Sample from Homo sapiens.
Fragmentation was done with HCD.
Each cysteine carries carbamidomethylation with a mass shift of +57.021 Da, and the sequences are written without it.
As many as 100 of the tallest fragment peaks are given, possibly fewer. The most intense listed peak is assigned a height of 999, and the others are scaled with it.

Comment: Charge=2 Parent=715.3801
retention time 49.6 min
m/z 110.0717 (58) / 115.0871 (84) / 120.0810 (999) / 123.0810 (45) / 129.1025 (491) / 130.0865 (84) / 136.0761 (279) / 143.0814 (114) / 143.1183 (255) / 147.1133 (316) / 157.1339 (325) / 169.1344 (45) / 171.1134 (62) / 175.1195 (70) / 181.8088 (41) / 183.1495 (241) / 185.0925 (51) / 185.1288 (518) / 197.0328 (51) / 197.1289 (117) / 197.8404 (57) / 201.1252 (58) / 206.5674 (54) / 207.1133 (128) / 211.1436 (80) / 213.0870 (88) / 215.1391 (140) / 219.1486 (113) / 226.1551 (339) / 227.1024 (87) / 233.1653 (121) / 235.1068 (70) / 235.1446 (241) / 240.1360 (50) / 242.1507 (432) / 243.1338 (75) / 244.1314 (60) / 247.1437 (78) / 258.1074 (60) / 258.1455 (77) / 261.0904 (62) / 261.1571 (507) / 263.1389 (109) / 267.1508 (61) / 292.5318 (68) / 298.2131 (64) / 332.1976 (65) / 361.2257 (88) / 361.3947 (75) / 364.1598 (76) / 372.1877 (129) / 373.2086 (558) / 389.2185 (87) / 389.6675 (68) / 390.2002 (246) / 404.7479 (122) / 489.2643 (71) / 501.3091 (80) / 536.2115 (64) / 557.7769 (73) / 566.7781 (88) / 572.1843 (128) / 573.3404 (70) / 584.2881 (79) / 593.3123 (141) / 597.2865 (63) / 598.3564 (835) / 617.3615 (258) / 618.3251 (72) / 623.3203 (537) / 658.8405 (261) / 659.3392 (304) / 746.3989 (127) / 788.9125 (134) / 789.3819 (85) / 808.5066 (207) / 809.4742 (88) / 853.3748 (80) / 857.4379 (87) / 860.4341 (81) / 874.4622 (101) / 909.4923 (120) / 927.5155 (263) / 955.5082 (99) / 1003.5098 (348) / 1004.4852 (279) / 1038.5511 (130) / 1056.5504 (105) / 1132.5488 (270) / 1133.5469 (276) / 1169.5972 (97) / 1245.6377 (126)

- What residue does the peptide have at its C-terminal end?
  Lysine (K).

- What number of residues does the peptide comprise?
  12 residues.

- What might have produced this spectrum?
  {"LALEEQEKVENK": 0.99}

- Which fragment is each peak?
  129.1025 is y1-H2O, 130.0865 is y1-NH3, 147.1133 is y1, 157.1339 is a2, 185.1288 is b2, 244.1314 is y2-NH3, 261.1571 is y2, 298.2131 is b3, 372.1877 is y3-H2O, 390.2002 is y3, 489.2643 is y4, 557.7769 is y9-H2O++, 566.7781 is y9++, 617.3615 is y5, 623.3203 is y10++, 658.8405 is y11++, 659.3392 is y11++ M+1, 746.3989 is y6, 857.4379 is y7-NH3, 874.4622 is y7, 1003.5098 is y8, 1132.5488 is y9, 1133.5469 is y9 M+1, 1169.5972 is b10, 1245.6377 is y10

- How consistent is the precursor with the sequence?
  The m/z should be 715.3803 in theory, so the error is -0.3 ppm.

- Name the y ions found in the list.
  y1, y2, y3, y4, y5, y6, y7, y8, y9, y10 and y11.

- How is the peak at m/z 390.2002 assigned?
  The identity of the m/z 390.2002 peak is y3: the last 3 residues (ENK), charge 1+.